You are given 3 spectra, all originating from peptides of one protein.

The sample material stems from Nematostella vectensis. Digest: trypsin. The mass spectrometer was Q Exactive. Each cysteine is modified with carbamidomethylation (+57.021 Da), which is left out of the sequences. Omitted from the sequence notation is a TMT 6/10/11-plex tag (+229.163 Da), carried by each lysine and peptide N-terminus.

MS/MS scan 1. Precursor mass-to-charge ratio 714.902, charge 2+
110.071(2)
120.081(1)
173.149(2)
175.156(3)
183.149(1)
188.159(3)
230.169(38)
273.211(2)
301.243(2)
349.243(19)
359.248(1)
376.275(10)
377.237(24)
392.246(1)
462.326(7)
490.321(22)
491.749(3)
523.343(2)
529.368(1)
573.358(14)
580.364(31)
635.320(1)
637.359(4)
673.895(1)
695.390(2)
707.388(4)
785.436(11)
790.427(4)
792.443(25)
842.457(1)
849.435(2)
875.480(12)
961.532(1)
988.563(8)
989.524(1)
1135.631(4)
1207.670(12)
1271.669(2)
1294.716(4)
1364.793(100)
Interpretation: FLM[Oxidation]PDGFK [99%]
Fragment matches: 376.275 y1, 523.343 y2, 580.364 y3, 695.390 y4, 792.443 y5, 377.237 b1, 490.321 b2, 637.359 b3, 849.435 b5, 359.248 y1-NH3, 875.480 y6-CH4SO, 988.563 y7-CH4SO, 573.358 b3-CH4SO, 785.436 b5-CH4SO, 842.457 b6-CH4SO, 989.524 b7-CH4SO, 349.243 a1, 462.326 a2, 120.081 F immonium, 230.169 whole tag

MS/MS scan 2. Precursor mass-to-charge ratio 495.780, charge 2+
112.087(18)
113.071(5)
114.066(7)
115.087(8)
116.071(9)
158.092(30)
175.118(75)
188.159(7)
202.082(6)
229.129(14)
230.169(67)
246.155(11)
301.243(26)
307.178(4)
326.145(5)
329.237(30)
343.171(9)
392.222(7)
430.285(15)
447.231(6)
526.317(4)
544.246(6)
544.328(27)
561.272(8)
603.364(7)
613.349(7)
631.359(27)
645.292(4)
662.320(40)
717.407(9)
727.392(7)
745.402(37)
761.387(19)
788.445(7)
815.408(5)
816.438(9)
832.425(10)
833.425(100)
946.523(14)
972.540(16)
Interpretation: VTNSNAR [99%]
Fragment matches: 175.118 y1, 246.155 y2, 447.231 y4, 561.272 y5, 662.320 y6, 329.237 b1, 430.285 b2, 544.328 b3, 631.359 b4, 745.402 b5, 816.438 b6, 158.092 y1-NH3, 229.129 y2-NH3, 343.171 y3-NH3, 544.246 y5-NH3, 645.292 y6-NH3, 526.317 b3-H2O, 613.349 b4-H2O, 727.392 b5-H2O, 301.243 a1, 603.364 a4, 717.407 a5, 788.445 a6, 202.082 int NS, 112.087 R-NH3 immonium, 230.169 whole tag

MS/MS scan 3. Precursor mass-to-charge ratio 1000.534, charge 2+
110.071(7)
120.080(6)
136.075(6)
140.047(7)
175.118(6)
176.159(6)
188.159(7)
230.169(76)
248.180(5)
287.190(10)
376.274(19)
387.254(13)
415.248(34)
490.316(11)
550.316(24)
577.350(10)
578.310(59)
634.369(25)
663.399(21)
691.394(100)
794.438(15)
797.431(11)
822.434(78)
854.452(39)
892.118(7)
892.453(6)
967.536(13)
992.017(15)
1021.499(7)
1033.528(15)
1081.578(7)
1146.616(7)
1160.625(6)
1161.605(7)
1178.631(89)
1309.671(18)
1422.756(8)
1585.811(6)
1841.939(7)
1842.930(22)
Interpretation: GQYLMPNIGYGSNK [99%]
Fragment matches: 376.274 y1, 490.316 y2, 577.350 y3, 634.369 y4, 797.431 y5, 854.452 y6, 967.536 y7, 1081.578 y8, 1178.631 y9, 1309.671 y10, 1422.756 y11, 1585.811 y12, 287.190 b1, 415.248 b2, 578.310 b3, 691.394 b4, 822.434 b5, 1033.528 b7, 1146.616 b8, 1160.625 y9-H2O, 1161.605 y9-NH3, 387.254 a2, 550.316 a3, 663.399 a4, 794.438 a5, 992.017 parent-NH3++, 136.075 Y immonium, 230.169 whole tag

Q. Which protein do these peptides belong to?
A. 60S ribosomal protein L32 (NEMVEDRAFT_v1g240738, A7RU93).

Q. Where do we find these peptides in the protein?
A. GQYLMPNIGYGSNK (49-62), FLMPDGFK (66-73), VTNSNAR (120-126).

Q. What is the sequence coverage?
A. Of 133 residues, they cover 29 (22%).